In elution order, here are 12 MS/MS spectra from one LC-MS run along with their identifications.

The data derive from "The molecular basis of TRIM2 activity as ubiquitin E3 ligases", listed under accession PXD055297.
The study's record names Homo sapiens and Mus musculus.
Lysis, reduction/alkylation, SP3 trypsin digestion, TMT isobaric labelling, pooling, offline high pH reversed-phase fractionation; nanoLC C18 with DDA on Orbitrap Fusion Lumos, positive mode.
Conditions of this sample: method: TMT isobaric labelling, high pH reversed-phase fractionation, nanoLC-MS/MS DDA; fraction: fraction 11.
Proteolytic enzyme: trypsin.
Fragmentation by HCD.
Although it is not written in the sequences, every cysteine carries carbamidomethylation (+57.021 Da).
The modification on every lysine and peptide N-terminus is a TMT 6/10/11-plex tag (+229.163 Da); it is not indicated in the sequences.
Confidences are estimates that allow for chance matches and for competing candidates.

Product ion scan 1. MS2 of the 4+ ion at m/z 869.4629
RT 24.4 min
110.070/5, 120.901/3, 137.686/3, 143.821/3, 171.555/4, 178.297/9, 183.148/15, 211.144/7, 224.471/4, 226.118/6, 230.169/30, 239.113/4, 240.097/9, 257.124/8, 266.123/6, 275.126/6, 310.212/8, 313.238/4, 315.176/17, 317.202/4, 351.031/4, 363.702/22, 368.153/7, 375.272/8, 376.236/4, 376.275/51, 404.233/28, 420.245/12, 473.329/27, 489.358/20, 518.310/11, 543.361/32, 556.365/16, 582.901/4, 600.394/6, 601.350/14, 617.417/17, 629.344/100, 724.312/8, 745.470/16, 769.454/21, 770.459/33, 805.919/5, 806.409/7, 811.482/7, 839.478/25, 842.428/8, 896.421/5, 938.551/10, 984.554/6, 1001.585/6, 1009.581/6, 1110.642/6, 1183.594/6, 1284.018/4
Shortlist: {"SSPQPLVATPSQHHHQQQQQQQQQIK": "90%"}
Modified residues: only the fixed ones | Theoretical neutral mass: 3473.8282 Da | Cleavages seen: 12 of 25 | Species: Mus musculus | Order not fixed by the main ion series: P3-Q4, P5-L6, P10-Q20
Annotated peaks:
| m/z | ion |
|---|---|
| 376.275 | y1 |
| 489.358 | y2 |
| 617.417 | y3 |
| 745.470 | y4 |
| 1001.585 | y6 |
| 317.202 | b1 |
| 404.233 | b2 |
| 629.344 | b4 |
| 839.478 | b6 |
| 938.551 | b7 |
| 1009.581 | b8 |
| 1110.642 | b9 |
| 600.394 | y3-NH3 |
| 984.554 | y6-NH3 |
| 376.236 | a2 |
| 601.350 | a4 |
| 811.482 | a6 |
| 183.148 | int PL-CO |
| 211.144 | int PL |
| 226.118 | int PQ |
| 257.124 | int QQ |
| 266.123 | int QH |
| 275.126 | int HH |
| 310.212 | int PLV |
| 110.070 | H immonium |
| 230.169 | cleaved tag |

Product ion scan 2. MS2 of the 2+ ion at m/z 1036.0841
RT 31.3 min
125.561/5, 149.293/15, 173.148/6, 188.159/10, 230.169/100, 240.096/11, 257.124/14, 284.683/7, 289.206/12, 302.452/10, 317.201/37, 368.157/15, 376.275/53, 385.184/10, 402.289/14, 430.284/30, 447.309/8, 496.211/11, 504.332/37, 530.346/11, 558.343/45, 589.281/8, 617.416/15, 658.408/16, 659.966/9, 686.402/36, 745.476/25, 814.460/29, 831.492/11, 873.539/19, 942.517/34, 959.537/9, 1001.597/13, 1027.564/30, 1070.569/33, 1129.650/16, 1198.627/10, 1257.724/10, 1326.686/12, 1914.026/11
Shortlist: {"SLQQQQQQQQLQK": "99%"}
Modified residues: only the fixed ones | Theoretical neutral mass: 2070.1587 Da | Cleavages seen: 12 of 12 | Order not fixed by the main ion series: none
Annotated peaks:
| m/z | ion |
|---|---|
| 376.275 | y1 |
| 504.332 | y2 |
| 617.416 | y3 |
| 745.476 | y4 |
| 873.539 | y5 |
| 1001.597 | y6 |
| 1129.650 | y7 |
| 317.201 | b1 |
| 430.284 | b2 |
| 558.343 | b3 |
| 686.402 | b4 |
| 814.460 | b5 |
| 942.517 | b6 |
| 1070.569 | b7 |
| 1198.627 | b8 |
| 1326.686 | b9 |
| 289.206 | a1 |
| 402.289 | a2 |
| 530.346 | a3 |
| 658.408 | a4 |
| 1027.564 | precursor-NH3 2+ |
| 257.124 | int QQ |
| 385.184 | int QQQ |
| 230.169 | cleaved tag |

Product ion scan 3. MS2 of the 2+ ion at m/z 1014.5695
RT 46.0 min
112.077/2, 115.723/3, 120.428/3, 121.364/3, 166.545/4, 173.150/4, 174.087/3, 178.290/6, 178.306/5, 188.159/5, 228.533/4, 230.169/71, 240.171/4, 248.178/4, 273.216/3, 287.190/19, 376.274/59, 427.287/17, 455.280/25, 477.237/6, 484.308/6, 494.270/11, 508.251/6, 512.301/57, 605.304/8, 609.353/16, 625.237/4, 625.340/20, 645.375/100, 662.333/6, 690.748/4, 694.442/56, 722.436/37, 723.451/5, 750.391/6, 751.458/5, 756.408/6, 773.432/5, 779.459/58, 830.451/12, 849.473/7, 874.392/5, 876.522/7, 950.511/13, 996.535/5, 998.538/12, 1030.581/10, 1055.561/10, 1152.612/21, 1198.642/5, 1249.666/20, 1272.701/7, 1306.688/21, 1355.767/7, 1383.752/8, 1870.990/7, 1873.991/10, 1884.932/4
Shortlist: {"GPAGPIGPPGPAGQPGDK": "99%"}
Modified residues: only the fixed ones | Theoretical neutral mass: 2027.1206 Da | Cleavages seen: 13 of 17 | Species: Mus musculus | Order not fixed by the main ion series: P2-A3, P11-A12, P15-D17
Annotated peaks:
| m/z | ion |
|---|---|
| 376.274 | y1 |
| 645.375 | y4 |
| 773.432 | y5 |
| 830.451 | y6 |
| 998.538 | y8 |
| 1055.561 | y9 |
| 1152.612 | y10 |
| 1249.666 | y11 |
| 625.340 | y11 2+ |
| 1306.688 | y12 |
| 287.190 | b1 |
| 455.280 | b3 |
| 512.301 | b4 |
| 609.353 | b5 |
| 722.436 | b6 |
| 779.459 | b7 |
| 1030.581 | b10 |
| 1383.752 | b14 |
| 756.408 | y5-NH3 |
| 427.287 | a3 |
| 484.308 | a4 |
| 694.442 | a6 |
| 751.458 | a7 |
| 508.251 | int PGPAGQ |
| 230.169 | cleaved tag |

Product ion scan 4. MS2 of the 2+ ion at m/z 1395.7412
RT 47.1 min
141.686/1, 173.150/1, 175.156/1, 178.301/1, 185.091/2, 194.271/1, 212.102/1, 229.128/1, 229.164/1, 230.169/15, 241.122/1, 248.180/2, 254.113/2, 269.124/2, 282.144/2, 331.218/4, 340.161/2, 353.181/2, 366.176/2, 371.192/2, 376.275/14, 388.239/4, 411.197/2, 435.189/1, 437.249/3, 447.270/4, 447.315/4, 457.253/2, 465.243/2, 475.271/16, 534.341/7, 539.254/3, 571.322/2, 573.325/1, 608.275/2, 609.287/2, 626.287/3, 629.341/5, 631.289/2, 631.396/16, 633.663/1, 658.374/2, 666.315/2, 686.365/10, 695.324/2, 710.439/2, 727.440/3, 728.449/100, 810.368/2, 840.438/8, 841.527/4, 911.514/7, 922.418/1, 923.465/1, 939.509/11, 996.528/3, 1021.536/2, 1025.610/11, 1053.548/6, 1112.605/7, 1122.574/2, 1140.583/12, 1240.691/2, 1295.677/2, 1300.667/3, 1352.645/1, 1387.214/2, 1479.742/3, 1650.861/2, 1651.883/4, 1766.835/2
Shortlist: {"TGSPGGPGVGGSPGGGAAGASPSLPPSAK": "99%"}
Modified residues: only the fixed ones | Theoretical neutral mass: 2789.4714 Da | Cleavages seen: 18 of 28 | Species: Mus musculus | Order not fixed by the main ion series: P4-G5, P7-G8, P13-A17, A18-S21, P22-S23
Annotated peaks:
| m/z | ion |
|---|---|
| 376.275 | y1 |
| 447.315 | y2 |
| 534.341 | y3 |
| 631.396 | y4 |
| 728.449 | y5 |
| 841.527 | y6 |
| 1025.610 | y8 |
| 331.218 | b1 |
| 388.239 | b2 |
| 475.271 | b3 |
| 629.341 | b5 |
| 686.365 | b6 |
| 840.438 | b8 |
| 939.509 | b9 |
| 996.528 | b10 |
| 1053.548 | b11 |
| 1140.583 | b12 |
| 1479.742 | b17 |
| 710.439 | y5-H2O |
| 1122.574 | b12-H2O |
| 447.270 | a3 |
| 658.374 | a6 |
| 911.514 | a9 |
| 1387.214 | precursor-NH3 2+ |
| 185.091 | int SP |
| 212.102 | int PGG |
| 269.124 | int GGPG |
| 282.144 | int PPS |
| 340.161 | int PGGGA |
| 353.181 | int PPSA |
| 366.176 | int PGGPG |
| 411.197 | int PGGGAA |
| 465.243 | int PGGPGV |
| 230.169 | cleaved tag |

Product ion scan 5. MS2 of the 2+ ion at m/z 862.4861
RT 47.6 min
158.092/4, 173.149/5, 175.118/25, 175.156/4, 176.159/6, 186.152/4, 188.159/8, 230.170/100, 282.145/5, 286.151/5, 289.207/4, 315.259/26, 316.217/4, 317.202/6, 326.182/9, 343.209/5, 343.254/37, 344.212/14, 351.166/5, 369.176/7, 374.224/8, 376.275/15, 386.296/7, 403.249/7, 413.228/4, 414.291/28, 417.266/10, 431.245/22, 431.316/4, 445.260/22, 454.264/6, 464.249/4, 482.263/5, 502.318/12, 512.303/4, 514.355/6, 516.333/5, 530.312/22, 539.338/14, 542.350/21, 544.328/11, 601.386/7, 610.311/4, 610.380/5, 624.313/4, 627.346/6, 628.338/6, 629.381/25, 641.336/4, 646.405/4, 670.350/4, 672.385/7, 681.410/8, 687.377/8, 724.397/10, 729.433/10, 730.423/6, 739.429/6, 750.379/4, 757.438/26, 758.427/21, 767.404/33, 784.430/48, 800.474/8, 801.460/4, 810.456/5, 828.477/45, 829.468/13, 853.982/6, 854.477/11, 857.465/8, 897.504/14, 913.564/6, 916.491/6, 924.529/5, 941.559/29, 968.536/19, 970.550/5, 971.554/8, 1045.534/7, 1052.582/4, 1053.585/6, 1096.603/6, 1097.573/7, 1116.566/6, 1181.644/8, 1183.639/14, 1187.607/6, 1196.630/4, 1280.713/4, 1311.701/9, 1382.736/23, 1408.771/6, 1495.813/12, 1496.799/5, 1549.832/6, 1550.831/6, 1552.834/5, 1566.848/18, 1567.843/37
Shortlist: {"SGAVQGAGLLGPGSPAR": "90%"}
Modified residues: only the fixed ones | Theoretical neutral mass: 1722.9580 Da | Cleavages seen: 11 of 16 | Species: Mus musculus | Order not fixed by the main ion series: G6-A7, G11-S14, P15-A16
Annotated peaks:
| m/z | ion |
|---|---|
| 175.118 | y1 |
| 343.209 | y3 |
| 641.336 | y7 |
| 924.529 | y10 |
| 1052.582 | y12 |
| 317.202 | b1 |
| 374.224 | b2 |
| 445.260 | b3 |
| 544.328 | b4 |
| 672.385 | b5 |
| 857.465 | b8 |
| 970.550 | b9 |
| 1549.832 | b16 |
| 158.092 | y1-NH3 |
| 326.182 | y3-NH3 |
| 624.313 | y7-NH3 |
| 289.207 | a1 |
| 417.266 | a3 |
| 516.333 | a4 |
| 829.468 | a8 |
| 853.982 | precursor-NH3 2+ |
| 230.170 | cleaved tag |
| 854.477 | precursor-NH3 2+ M+1 |
| 1550.831 | b16 M+1 |
Another precursor seems to contribute: LAQSQALPPSSLQR (2+), giving b2 414.291, b3 542.350, b4 629.381, y6 687.377, b5 757.438, y7 784.430, b6 828.477, b7 941.559, y10 1096.603, y11 1183.639, y12 1311.701, y13 1382.736

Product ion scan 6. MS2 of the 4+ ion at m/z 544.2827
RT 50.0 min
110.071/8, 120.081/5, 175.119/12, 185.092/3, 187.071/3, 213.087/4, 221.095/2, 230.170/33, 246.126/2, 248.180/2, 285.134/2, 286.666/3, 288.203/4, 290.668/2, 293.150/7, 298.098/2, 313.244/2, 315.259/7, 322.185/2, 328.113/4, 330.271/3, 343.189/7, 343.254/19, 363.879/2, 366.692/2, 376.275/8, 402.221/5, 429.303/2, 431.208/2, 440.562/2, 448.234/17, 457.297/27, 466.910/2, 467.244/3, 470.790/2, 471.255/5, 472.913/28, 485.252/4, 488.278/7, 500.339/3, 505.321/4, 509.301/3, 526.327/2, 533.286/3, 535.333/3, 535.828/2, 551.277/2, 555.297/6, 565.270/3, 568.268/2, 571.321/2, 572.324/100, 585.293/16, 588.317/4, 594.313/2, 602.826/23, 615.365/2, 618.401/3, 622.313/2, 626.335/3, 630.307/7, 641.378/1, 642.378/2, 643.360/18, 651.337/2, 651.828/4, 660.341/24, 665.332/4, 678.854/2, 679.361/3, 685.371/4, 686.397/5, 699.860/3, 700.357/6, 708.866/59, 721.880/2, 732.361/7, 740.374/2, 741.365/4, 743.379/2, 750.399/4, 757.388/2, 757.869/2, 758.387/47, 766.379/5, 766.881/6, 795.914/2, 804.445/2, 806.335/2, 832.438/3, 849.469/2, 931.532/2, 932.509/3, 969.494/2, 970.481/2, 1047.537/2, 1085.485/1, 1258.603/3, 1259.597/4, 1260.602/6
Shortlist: {"LNDADPDDKFHCLR": "99%"}
Modified residues: only the fixed ones | Theoretical neutral mass: 2173.0992 Da | Cleavages seen: 13 of 13 | Order not fixed by the main ion series: none
Annotated peaks:
| m/z | ion |
|---|---|
| 175.119 | y1 |
| 288.203 | y2 |
| 448.234 | y3 |
| 585.293 | y4 |
| 293.150 | y4 2+ |
| 732.361 | y5 |
| 363.879 | y6 3+ |
| 602.826 | y7 2+ |
| 402.221 | y7 3+ |
| 660.341 | y8 2+ |
| 440.562 | y8 3+ |
| 708.866 | y9 2+ |
| 472.913 | y9 3+ |
| 766.379 | y10 2+ |
| 343.254 | b1 |
| 457.297 | b2 |
| 572.324 | b3 |
| 643.360 | b4 |
| 758.387 | b5 |
| 1085.485 | b8 |
| 721.880 | b9 2+ |
| 431.208 | y3-NH3 |
| 568.268 | y4-NH3 |
| 594.313 | y7-NH3 2+ |
| 651.337 | y8-H2O 2+ |
| 651.828 | y8-NH3 2+ |
| 699.860 | y9-H2O 2+ |
| 700.357 | y9-NH3 2+ |
| 757.869 | y10-NH3 2+ |
| 555.297 | b3-NH3 |
| 626.335 | b4-NH3 |
| 740.374 | b5-H2O |
| 741.365 | b5-NH3 |
| 315.259 | a1 |
| 429.303 | a2 |
| 615.365 | a4 |
| 185.092 | int DP-CO |
| 187.071 | int DA |
| 213.087 | int DP |
| 285.134 | int FH |
| 298.098 | int HC |
| 328.113 | int DPD |
| 588.317 | int DDK |
| 685.371 | int PDDK |
| 832.438 | int PDDKF |
| 969.494 | int PDDKFH |
| 110.071 | H immonium |
| 120.081 | F immonium |
| 230.170 | cleaved tag |
| 766.881 | y10 2+ M+1 |

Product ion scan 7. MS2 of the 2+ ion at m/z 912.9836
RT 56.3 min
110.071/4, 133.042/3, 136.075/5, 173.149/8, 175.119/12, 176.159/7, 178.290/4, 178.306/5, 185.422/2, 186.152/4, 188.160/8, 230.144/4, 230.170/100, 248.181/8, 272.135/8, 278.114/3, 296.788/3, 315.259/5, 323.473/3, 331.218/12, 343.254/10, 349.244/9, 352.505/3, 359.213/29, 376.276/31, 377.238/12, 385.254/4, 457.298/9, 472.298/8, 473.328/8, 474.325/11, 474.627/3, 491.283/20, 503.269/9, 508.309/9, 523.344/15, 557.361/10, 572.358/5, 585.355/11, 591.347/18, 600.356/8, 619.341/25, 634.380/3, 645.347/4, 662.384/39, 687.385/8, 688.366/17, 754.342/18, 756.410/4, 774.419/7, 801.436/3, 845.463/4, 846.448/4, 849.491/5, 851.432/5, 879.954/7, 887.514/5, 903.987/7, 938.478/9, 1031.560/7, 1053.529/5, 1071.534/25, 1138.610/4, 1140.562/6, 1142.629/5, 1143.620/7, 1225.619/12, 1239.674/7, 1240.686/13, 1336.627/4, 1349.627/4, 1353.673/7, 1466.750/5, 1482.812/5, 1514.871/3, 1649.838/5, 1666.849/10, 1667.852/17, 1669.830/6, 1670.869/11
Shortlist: {"EIQSSISGVTAAYNR": "95%"}
Modified residues: only the fixed ones | Theoretical neutral mass: 1823.9580 Da | Cleavages seen: 9 of 14 | Order not fixed by the main ion series: V9-N14
Annotated peaks:
| m/z | ion |
|---|---|
| 175.119 | y1 |
| 851.432 | y8 |
| 938.478 | y9 |
| 1225.619 | y12 |
| 1353.673 | y13 |
| 1466.750 | y14 |
| 359.213 | b1 |
| 472.298 | b2 |
| 600.356 | b3 |
| 687.385 | b4 |
| 774.419 | b5 |
| 887.514 | b6 |
| 1031.560 | b8 |
| 272.135 | y2-NH3 |
| 756.410 | b5-H2O |
| 331.218 | a1 |
| 572.358 | a3 |
| 903.987 | precursor-H2O 2+ |
| 136.075 | Y immonium |
| 230.170 | cleaved tag |

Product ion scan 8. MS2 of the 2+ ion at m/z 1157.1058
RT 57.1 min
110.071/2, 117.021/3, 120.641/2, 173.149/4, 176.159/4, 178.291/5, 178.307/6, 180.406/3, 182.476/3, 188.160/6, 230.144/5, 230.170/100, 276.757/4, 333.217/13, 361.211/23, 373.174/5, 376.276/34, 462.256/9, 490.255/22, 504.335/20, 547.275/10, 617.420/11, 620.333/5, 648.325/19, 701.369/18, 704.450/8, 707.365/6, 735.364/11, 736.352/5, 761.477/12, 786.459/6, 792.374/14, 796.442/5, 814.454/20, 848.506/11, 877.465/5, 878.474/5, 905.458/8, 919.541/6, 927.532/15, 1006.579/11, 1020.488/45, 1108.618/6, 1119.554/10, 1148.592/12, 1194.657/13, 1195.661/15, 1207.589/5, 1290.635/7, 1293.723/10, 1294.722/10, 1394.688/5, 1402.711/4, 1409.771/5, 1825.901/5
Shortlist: {"MEGTSGLDVSTSASGSLQK": "99%"}
Modified residues: only the fixed ones | Theoretical neutral mass: 2312.1935 Da | Cleavages seen: 17 of 18 | Species: Mus musculus | Order not fixed by the main ion series: S10-T11
Annotated peaks:
| m/z | ion |
|---|---|
| 376.276 | y1 |
| 504.335 | y2 |
| 617.420 | y3 |
| 704.450 | y4 |
| 761.477 | y5 |
| 848.506 | y6 |
| 919.541 | y7 |
| 1006.579 | y8 |
| 1194.657 | y10 |
| 1293.723 | y11 |
| 361.211 | b1 |
| 490.255 | b2 |
| 547.275 | b3 |
| 648.325 | b4 |
| 735.364 | b5 |
| 792.374 | b6 |
| 905.458 | b7 |
| 1020.488 | b8 |
| 1119.554 | b9 |
| 333.217 | a1 |
| 462.256 | a2 |
| 707.365 | a5 |
| 877.465 | a7 |
| 1148.592 | precursor-NH3 2+ |
| 373.174 | int SGLD |
| 230.170 | cleaved tag |
| 878.474 | a7 M+1 |
| 1195.661 | y10 M+1 |
| 1294.722 | y11 M+1 |

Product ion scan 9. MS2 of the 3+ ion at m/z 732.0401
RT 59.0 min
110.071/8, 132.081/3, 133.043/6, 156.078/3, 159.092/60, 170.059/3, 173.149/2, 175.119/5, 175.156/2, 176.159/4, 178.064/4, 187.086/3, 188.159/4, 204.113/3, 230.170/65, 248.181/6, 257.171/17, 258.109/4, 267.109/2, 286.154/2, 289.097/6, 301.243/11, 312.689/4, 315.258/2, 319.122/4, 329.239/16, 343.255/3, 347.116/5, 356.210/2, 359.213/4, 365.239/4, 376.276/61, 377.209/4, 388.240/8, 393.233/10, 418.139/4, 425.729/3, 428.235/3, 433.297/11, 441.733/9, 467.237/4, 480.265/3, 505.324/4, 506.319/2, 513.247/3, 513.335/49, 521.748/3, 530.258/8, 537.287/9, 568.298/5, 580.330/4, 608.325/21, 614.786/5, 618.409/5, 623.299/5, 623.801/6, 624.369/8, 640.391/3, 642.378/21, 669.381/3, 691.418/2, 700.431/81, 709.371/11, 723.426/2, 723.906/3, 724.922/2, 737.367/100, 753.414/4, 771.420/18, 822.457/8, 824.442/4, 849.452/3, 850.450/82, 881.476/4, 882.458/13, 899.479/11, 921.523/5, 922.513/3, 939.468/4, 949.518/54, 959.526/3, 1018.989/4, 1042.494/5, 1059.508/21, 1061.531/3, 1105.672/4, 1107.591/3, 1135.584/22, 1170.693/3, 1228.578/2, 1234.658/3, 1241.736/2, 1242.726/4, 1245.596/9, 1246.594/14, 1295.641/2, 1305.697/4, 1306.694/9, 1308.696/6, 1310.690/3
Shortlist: {"YSGAELVWCQEEHK": "99%"}
Modified residues: only the fixed ones | Theoretical neutral mass: 2193.0930 Da | Cleavages seen: 13 of 13 | Species: Mus musculus | Order not fixed by the main ion series: none
Annotated peaks:
| m/z | ion |
|---|---|
| 376.276 | y1 |
| 513.335 | y2 |
| 257.171 | y2 2+ |
| 642.378 | y3 |
| 771.420 | y4 |
| 899.479 | y5 |
| 1059.508 | y6 |
| 530.258 | y6 2+ |
| 1245.596 | y7 |
| 623.299 | y7 2+ |
| 393.233 | b1 |
| 480.265 | b2 |
| 537.287 | b3 |
| 608.325 | b4 |
| 737.367 | b5 |
| 850.450 | b6 |
| 949.518 | b7 |
| 1295.641 | b9 |
| 624.369 | y3-H2O |
| 312.689 | y3-H2O 2+ |
| 753.414 | y4-H2O |
| 377.209 | y4-H2O 2+ |
| 881.476 | y5-H2O |
| 882.458 | y5-NH3 |
| 441.733 | y5-NH3 2+ |
| 521.748 | y6-NH3 2+ |
| 614.786 | y7-NH3 2+ |
| 365.239 | a1 |
| 580.330 | a4 |
| 709.371 | a5 |
| 822.457 | a6 |
| 921.523 | a7 |
| 258.109 | int QE |
| 267.109 | int EH |
| 286.154 | int VW |
| 289.097 | int CQ |
| 319.122 | int WC-CO |
| 347.116 | int WC |
| 418.139 | int CQE |
| 110.071 | H immonium |
| 133.043 | C(cam) immonium |
| 159.092 | W immonium |
| 230.170 | cleaved tag |
| 623.801 | y7 2+ M+1 |

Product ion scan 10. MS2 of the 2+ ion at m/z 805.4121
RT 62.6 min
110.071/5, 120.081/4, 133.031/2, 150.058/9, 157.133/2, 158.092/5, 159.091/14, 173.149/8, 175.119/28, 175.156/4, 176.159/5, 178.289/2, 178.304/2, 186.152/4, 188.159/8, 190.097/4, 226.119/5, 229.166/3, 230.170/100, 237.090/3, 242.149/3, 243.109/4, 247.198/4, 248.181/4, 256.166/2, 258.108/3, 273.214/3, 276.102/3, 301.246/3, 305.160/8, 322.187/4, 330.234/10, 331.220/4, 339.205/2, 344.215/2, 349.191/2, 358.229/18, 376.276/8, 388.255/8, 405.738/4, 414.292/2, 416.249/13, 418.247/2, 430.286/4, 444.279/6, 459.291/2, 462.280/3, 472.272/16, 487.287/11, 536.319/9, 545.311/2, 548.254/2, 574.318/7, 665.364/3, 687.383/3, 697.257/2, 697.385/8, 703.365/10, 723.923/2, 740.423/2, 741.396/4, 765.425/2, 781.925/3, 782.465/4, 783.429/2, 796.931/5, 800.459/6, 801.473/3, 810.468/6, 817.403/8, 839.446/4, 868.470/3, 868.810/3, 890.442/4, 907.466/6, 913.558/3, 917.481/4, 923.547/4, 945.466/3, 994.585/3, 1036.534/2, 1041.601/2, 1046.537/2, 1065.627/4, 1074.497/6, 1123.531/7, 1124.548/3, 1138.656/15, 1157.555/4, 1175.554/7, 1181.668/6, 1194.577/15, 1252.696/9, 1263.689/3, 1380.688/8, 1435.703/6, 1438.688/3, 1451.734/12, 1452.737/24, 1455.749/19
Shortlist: {"WASENQETLFR": "99%"}
Modified residues: only the fixed ones | Theoretical neutral mass: 1608.8099 Da | Cleavages seen: 10 of 10 | Species: Mus musculus | Order not fixed by the main ion series: none
Annotated peaks:
| m/z | ion |
|---|---|
| 175.119 | y1 |
| 322.187 | y2 |
| 536.319 | y4 |
| 665.364 | y5 |
| 907.466 | y7 |
| 1123.531 | y9 |
| 1194.577 | y10 |
| 416.249 | b1 |
| 487.287 | b2 |
| 574.318 | b3 |
| 703.365 | b4 |
| 817.403 | b5 |
| 945.466 | b6 |
| 1074.497 | b7 |
| 1175.554 | b8 |
| 1435.703 | b10 |
| 158.092 | y1-NH3 |
| 305.160 | y2-NH3 |
| 418.247 | y3-NH3 |
| 890.442 | y7-NH3 |
| 1157.555 | b8-H2O |
| 388.255 | a1 |
| 459.291 | a2 |
| 120.081 | F immonium |
| 159.091 | W immonium |
| 230.170 | cleaved tag |

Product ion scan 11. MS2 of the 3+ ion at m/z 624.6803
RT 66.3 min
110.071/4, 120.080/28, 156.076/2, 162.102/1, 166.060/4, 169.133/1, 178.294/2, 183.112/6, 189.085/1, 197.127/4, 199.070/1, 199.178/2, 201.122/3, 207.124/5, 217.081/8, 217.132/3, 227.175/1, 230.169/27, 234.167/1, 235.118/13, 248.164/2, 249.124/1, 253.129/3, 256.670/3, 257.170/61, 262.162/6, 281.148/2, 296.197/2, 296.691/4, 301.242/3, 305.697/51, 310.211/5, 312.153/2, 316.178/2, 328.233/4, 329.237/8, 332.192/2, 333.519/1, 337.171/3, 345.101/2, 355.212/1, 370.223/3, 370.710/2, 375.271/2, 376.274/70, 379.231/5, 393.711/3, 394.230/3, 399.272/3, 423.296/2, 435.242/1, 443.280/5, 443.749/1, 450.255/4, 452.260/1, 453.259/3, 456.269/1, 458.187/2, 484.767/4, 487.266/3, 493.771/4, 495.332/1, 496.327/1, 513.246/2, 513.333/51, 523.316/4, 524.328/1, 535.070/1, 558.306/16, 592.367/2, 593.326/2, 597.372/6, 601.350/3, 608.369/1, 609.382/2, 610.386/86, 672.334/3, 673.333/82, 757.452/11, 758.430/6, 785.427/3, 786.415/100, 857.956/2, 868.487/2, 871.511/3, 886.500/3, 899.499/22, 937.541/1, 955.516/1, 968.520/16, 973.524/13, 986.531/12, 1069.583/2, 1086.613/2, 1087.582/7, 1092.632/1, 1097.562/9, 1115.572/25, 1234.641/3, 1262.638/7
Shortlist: {"VNDDLISEFPHK": "99%"}
Modified residues: only the fixed ones | Theoretical neutral mass: 1871.0195 Da | Cleavages seen: 11 of 11 | Order not fixed by the main ion series: none
Annotated peaks:
| m/z | ion |
|---|---|
| 376.274 | y1 |
| 513.333 | y2 |
| 257.170 | y2 2+ |
| 610.386 | y3 |
| 305.697 | y3 2+ |
| 757.452 | y4 |
| 379.231 | y4 2+ |
| 886.500 | y5 |
| 443.749 | y5 2+ |
| 973.524 | y6 |
| 487.266 | y6 2+ |
| 1086.613 | y7 |
| 329.237 | b1 |
| 443.280 | b2 |
| 558.306 | b3 |
| 673.333 | b4 |
| 786.415 | b5 |
| 899.499 | b6 |
| 986.531 | b7 |
| 1115.572 | b8 |
| 1262.638 | b9 |
| 868.487 | y5-H2O |
| 435.242 | y5-NH3 2+ |
| 955.516 | y6-H2O |
| 1069.583 | y7-NH3 |
| 968.520 | b7-H2O |
| 1097.562 | b8-H2O |
| 301.242 | a1 |
| 871.511 | a6 |
| 1087.582 | a8 |
| 1234.641 | a9 |
| 183.112 | int IS-H2O |
| 189.085 | int SE-CO |
| 199.070 | int SE-H2O |
| 199.178 | int LI-CO |
| 201.122 | int IS |
| 207.124 | int PH-CO |
| 217.081 | int SE |
| 227.175 | int LI |
| 235.118 | int PH |
| 345.101 | int NDD |
| 458.187 | int NDDL |
| 110.071 | H immonium |
| 120.080 | F immonium |
| 230.169 | cleaved tag |

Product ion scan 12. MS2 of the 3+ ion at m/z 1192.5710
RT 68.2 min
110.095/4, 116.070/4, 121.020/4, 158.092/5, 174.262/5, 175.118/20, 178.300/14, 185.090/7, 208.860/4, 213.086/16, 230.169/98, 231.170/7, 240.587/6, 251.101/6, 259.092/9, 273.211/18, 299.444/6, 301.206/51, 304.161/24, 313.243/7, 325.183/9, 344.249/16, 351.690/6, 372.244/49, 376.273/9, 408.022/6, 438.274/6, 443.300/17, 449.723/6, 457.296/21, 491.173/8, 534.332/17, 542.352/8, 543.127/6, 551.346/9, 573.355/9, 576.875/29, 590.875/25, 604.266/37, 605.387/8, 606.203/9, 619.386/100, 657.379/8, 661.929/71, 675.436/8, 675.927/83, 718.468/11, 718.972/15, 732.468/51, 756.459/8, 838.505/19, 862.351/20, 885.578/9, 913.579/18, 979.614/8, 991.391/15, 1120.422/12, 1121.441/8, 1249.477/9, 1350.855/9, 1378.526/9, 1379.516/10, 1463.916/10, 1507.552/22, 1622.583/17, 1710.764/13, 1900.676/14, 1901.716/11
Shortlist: {"AAPSKPGLGLLPDYDDEEEEEEEGGGEER": "99%"}
Modified residues: only the fixed ones | Theoretical neutral mass: 3574.6841 Da | Cleavages seen: 18 of 28 | Order not fixed by the main ion series: P3-K5, P6-G7, P12-D13, Y14-D15, G24-E27
Annotated peaks:
| m/z | ion |
|---|---|
| 175.118 | y1 |
| 304.161 | y2 |
| 604.266 | y6 |
| 862.351 | y8 |
| 991.391 | y9 |
| 1249.477 | y11 |
| 1378.526 | y12 |
| 1507.552 | y13 |
| 1622.583 | y14 |
| 1900.676 | y16 |
| 301.206 | b1 |
| 372.244 | b2 |
| 913.579 | b5 |
| 457.296 | b5 2+ |
| 534.332 | b7 2+ |
| 590.875 | b8 2+ |
| 619.386 | b9 2+ |
| 1350.855 | b10 |
| 675.927 | b10 2+ |
| 1463.916 | b11 |
| 732.468 | b11 2+ |
| 838.505 | b13 2+ |
| 158.092 | y1-NH3 |
| 273.211 | a1 |
| 344.249 | a2 |
| 185.090 | int PS |
| 213.086 | int PD |
| 259.092 | int EE |
| 491.173 | int PDYD |
| 542.352 | int PSK |
| 606.203 | int PDYDD |
| 230.169 | cleaved tag |
| 231.170 | cleaved tag M+1 |